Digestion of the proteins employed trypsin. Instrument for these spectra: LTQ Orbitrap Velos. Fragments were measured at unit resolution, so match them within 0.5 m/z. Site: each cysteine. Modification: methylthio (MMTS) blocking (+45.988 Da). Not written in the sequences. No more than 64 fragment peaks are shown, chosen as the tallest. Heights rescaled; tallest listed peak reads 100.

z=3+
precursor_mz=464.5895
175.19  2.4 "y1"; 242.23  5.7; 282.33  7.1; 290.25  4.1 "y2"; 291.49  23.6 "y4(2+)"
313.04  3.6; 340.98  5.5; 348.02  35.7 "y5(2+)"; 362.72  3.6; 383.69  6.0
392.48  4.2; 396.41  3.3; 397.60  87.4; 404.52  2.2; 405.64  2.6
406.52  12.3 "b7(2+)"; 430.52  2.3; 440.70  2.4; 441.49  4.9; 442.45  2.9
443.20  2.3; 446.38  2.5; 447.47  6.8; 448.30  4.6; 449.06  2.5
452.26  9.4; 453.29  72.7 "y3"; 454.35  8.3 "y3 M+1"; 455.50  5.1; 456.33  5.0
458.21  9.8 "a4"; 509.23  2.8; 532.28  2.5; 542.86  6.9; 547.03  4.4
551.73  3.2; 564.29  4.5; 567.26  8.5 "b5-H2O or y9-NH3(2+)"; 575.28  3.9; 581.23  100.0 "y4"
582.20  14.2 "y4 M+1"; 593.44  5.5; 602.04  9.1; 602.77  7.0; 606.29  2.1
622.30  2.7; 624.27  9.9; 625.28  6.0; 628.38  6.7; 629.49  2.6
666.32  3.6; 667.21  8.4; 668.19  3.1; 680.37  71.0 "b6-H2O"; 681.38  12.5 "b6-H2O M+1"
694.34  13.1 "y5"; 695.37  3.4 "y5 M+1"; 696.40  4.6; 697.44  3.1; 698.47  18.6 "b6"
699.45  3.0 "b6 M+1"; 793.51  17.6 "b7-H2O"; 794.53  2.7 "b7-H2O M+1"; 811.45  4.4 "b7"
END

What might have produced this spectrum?
EIKDVLIQYDR
P(correct): 0.99
Could also be: none in contention

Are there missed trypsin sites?
Uncut after K3; total 1.

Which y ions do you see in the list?
y1, y2, y3, y4 and y5.

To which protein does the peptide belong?
Small ribosomal subunit protein uS9 (BEMITA_LOCUS5469, A0A9P0A8W6), residues 189 to 199.